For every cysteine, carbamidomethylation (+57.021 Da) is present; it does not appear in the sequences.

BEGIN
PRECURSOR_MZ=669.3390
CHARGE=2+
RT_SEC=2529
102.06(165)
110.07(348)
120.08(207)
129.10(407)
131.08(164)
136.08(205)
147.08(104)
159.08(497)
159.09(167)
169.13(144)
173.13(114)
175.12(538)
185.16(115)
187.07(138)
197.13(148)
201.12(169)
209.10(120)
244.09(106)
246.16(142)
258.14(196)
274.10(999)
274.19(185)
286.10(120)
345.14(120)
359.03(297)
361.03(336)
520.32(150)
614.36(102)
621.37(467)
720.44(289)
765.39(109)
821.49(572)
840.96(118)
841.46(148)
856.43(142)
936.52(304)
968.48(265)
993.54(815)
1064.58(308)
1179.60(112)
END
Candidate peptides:
* TGDAGDTVTFVVR	99%
PTMs: none | Monoisotopic mass: 1336.6623 Da | Error: +0.9 ppm | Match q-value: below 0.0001 | Source protein: histidine kinase (FRAAL1279, Q0RR81) | Organism: Frankia alni | Precursor neutral mass: 1336.663 Da
Assigned peaks: b3 274.10, y9 993.54, y7 821.49, y1 175.12, b2 159.08, y5 621.37, y10 1064.58, y8 936.52, y6 720.44, imm(F) 120.08, y2 274.19, int(TV) 201.12, a2 131.08, y4 520.32, int(DA) 187.07, b4 345.14, int(TV-28) 173.13, y11 1179.60, int(GDA) 244.09

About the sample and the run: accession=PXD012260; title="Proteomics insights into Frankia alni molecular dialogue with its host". The analysed material came from Frankia alni ACN14a. The sample: strain: ACN14a. Protease for the digest: trypsin. Instrument used: Q Exactive.